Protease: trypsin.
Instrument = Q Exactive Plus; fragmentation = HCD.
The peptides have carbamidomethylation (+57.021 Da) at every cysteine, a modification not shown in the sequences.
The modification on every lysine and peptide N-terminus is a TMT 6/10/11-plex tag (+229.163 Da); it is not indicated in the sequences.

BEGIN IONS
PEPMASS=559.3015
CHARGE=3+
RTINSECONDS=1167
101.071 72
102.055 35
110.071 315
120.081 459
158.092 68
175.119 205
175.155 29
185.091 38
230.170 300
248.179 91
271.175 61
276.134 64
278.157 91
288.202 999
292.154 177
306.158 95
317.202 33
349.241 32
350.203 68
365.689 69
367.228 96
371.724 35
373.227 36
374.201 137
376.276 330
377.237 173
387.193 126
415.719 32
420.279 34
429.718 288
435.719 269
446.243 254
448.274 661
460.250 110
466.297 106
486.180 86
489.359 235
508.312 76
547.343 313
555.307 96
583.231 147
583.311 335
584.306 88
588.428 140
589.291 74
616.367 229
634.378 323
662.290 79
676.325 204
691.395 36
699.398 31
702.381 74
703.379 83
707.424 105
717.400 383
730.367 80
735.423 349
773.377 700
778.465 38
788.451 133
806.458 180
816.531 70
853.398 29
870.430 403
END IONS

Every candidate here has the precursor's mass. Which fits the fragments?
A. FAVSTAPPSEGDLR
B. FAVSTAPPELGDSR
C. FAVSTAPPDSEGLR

Pick A, FAVSTAPPSEGDLR.

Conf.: 0.99
Peak assignments: {"y1": 175.119, "y2": 288.202, "y4": 460.250, "y5": 589.291, "y6": 676.325, "y7": 773.377, "y7++": 387.193, "y8": 870.430, "y8++": 435.719, "b1": 377.237, "b2": 448.274, "b3": 547.343, "b4": 634.378, "b5": 735.423, "b6": 806.458, "y1-NH3": 158.092, "y2-NH3": 271.175, "y8-NH3": 853.398, "b4-H2O": 616.367, "b6-H2O": 788.451, "a1": 349.241, "a2": 420.279, "a5": 707.424, "a6": 778.465, "int(PS)": 185.091, "int(PSEGD)": 486.180, "int(PPSEGD)": 583.231, "imm(E)": 102.055, "imm(F)": 120.081, "cleaved tag": 230.170}